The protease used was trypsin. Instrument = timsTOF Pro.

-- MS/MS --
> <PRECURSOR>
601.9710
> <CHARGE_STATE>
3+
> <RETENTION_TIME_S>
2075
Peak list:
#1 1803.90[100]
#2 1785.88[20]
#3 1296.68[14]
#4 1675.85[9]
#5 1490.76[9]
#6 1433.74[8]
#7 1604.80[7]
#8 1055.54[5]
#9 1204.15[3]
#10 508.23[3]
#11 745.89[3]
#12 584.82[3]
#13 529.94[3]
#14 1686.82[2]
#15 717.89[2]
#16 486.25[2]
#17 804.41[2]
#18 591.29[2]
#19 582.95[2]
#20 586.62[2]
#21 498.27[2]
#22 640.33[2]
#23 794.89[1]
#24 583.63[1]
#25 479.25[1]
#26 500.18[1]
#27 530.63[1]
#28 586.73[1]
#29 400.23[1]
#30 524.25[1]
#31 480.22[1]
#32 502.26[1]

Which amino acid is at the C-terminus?
Arginine [R].

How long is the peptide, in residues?
The peptide is 17 residues long.

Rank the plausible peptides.
* GAANGHGALPHYRPTER (99%)

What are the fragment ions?
- y4, 502.26
- b6, 508.23
- y9++, 584.82
- y11-NH3++, 640.33
- y13++, 745.89
- y6-NH3, 804.41
- y8, 1055.54
- y11, 1296.68
- y12, 1433.74
- y13, 1490.76
- y14, 1604.80
- y15, 1675.85
- parent, 1803.90

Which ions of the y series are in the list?
y4, y8, y9, y11, y12, y13, y14 and y15.

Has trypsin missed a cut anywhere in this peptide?
No.